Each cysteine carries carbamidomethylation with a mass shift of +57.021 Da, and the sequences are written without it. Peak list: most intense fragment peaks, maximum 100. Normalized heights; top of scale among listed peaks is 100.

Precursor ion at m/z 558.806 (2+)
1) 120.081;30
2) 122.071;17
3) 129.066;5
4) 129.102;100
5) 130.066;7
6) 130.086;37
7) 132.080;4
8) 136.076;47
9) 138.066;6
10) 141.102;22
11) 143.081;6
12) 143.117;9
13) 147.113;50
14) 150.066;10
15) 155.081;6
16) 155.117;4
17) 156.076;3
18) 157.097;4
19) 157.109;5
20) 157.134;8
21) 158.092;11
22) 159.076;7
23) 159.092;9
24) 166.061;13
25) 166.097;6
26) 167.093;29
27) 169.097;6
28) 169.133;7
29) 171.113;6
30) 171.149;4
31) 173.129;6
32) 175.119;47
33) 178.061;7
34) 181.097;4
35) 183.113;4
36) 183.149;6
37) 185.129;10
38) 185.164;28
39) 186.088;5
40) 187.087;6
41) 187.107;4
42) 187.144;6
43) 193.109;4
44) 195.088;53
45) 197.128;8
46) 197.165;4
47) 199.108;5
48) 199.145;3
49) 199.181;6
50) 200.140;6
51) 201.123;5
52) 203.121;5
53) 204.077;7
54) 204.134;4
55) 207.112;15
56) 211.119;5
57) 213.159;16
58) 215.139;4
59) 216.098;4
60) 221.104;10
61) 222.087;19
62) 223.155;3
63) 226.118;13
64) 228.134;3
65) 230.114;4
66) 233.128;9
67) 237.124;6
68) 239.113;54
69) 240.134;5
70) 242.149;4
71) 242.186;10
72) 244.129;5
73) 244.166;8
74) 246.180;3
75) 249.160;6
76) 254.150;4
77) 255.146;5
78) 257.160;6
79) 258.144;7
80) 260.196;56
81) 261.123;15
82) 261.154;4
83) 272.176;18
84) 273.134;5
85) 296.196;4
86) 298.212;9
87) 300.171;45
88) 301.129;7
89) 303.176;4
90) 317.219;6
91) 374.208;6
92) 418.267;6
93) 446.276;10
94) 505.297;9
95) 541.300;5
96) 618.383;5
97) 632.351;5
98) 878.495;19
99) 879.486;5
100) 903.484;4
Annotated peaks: 147.11 -> y1 +K | 260.20 -> y2 +L | 317.22 -> y3 +G | 418.27 -> y4 +T | 505.30 -> y5 +S | 618.38 -> y6 +I | 878.50 -> y8 +PY | 239.11 -> b2 +TH | 129.10 -> y1-H2O | 130.09 -> y1-NH3 | 242.19 -> y2-H2O | 221.10 -> b2-H2O | 211.12 -> a2 | 374.21 -> int(PYI) | 136.08 -> immonium Y
Candidates:
- THPYISTGLK | 99%
Chemical formula: C51H81N13O15
Calculated monoisotopic mass: 1115.5975 Da
Matched intensity: 35%
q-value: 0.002
Residues the ladder does not order: T1-H2, P3-Y4

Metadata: For digestion, trypsin was used. Fragmentation by HCD; spectra measured on Q Exactive Plus.